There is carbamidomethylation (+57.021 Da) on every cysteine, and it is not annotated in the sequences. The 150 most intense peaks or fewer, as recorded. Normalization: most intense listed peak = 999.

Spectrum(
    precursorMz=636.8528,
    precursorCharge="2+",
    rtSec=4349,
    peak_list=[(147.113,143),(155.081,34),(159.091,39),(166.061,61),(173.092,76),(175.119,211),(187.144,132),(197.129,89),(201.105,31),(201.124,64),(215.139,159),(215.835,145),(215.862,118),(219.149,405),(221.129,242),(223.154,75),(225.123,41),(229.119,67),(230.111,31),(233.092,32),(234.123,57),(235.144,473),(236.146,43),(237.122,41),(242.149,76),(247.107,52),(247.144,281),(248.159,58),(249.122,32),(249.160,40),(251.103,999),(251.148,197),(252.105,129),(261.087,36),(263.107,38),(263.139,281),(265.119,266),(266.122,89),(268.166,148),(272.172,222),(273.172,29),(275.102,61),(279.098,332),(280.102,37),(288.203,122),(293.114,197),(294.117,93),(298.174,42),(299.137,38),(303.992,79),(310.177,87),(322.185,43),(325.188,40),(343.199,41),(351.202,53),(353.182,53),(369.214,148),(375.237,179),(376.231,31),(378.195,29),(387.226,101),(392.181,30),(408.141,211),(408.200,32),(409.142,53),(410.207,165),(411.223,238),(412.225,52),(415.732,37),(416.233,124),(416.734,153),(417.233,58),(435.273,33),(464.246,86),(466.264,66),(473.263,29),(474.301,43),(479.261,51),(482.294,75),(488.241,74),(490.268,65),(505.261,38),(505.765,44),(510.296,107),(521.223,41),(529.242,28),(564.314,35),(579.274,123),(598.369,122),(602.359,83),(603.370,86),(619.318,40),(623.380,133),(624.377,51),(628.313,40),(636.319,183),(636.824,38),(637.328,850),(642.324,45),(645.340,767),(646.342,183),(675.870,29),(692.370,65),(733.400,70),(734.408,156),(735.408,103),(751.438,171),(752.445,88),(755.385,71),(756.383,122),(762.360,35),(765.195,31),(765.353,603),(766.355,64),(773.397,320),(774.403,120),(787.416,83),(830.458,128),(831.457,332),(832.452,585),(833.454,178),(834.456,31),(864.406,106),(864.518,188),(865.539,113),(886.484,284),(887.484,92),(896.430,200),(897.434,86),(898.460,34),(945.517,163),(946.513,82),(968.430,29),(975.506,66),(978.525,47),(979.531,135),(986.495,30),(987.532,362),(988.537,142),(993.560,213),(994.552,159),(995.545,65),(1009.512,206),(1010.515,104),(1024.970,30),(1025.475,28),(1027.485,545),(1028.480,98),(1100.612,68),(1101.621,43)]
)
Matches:
- ATITLQPMEIR 0.99
Molecular formula: C55H97N15O17S; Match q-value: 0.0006; Protein: Lysosomal alpha-mannosidase (MAN2B1, Q29451); Residues: 977-987; Organism: Bos taurus; Peptide ends: one end was not made by the enzyme; Order not shown by the fragments: A1-T2, P7-E9
Marked peaks: b2-18 at 155.081 | b2 at 173.092 | y1 at 175.119 | b3-18 at 268.166 | y2 at 288.203 | b4-18 at 369.214 | y6-18(2+) at 378.195 | b4 at 387.226 | b5-18 at 482.294 | y5-17 at 628.313 | y5 at 645.340 | y5 M+1 at 646.342 | y6-18 at 755.385 | y6 at 773.397 | y6 M+1 at 774.403 | y7 at 886.484 | y7 M+1 at 887.484 | y8 at 987.532 | y8 M+1 at 988.537 | y9 at 1100.612 | y9 M+1 at 1101.621

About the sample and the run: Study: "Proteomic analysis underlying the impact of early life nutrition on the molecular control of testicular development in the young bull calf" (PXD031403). Sample species: Bos taurus. The sample: material: testes parenchyma. Enzyme used for proteolysis: trypsin. Instrument = Q Exactive; fragmentation = HCD.